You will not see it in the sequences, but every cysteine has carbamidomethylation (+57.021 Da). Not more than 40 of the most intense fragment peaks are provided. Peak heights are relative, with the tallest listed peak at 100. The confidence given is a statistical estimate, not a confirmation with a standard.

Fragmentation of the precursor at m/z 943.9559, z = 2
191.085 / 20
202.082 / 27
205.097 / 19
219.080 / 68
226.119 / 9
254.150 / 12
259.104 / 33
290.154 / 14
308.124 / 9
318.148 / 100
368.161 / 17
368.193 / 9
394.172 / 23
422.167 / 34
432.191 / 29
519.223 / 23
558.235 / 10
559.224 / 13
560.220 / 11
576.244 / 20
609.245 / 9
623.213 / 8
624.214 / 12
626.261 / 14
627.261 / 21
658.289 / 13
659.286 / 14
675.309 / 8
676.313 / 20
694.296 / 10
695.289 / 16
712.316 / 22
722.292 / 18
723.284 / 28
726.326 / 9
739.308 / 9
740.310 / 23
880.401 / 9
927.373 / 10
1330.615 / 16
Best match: IGGTIDPTIQESDYYSK
Confidence: low, 60%
Not ruled out: something unlisted (low, 40%)
Measured neutral mass: 1885.897 Da
What each peak is: y5 (675.31) | y11 (1330.62)

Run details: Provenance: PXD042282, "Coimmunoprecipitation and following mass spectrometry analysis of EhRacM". Sample species: Entamoeba histolytica HM-1:IMSS. Sample details: strain: HM-1:IMSS; material: trophozoites; genotype: HA-EhRacM overexpression; treatment: DSP crosslinking; medium: BIS medium; extract: anti-HA co-immunoprecipitation eluate. Digestion enzyme: trypsin. Data were collected on Orbitrap Fusion Lumos.